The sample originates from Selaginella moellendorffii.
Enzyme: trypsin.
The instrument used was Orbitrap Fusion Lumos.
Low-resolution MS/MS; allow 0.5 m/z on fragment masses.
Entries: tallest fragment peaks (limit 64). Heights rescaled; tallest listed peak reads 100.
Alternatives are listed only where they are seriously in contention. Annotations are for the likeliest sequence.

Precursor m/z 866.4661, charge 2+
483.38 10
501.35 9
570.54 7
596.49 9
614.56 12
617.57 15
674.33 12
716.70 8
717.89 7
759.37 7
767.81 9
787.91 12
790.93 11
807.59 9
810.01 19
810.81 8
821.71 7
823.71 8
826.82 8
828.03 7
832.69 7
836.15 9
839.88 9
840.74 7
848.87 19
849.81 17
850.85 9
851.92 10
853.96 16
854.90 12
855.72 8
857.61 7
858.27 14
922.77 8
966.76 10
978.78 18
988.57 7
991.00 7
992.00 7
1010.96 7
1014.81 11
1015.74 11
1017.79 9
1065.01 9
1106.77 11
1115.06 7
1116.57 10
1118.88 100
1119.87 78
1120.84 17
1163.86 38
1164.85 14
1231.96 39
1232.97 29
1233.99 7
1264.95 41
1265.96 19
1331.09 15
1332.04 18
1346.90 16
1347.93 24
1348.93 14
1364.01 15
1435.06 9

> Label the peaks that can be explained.
821.71 y6; 922.77 y7 +T; 1118.88 y9 +PV; 1231.96 y10 +L; 1331.09 y11 +V; 759.37 y12(2+) +W; 787.91 y13(2+) +G; 501.35 b5; 614.56 b6 +L; 483.38 b5-18; 596.49 b6-18; 857.61 precursor-18(2+); 1119.87 y9 isotope; 1232.97 y10 isotope

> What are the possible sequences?
* SAGWVLPVTYFIHNK, almost certain, 98%

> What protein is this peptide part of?
Transferrin-like domain-containing protein (SELMODRAFT_4055, D8SR60), residues 78 to 92.

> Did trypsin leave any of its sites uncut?
Missed cleavages: none.

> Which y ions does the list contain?
y6, y7, y9, y10, y11, y12 and y13.

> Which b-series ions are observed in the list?
b5 and b6.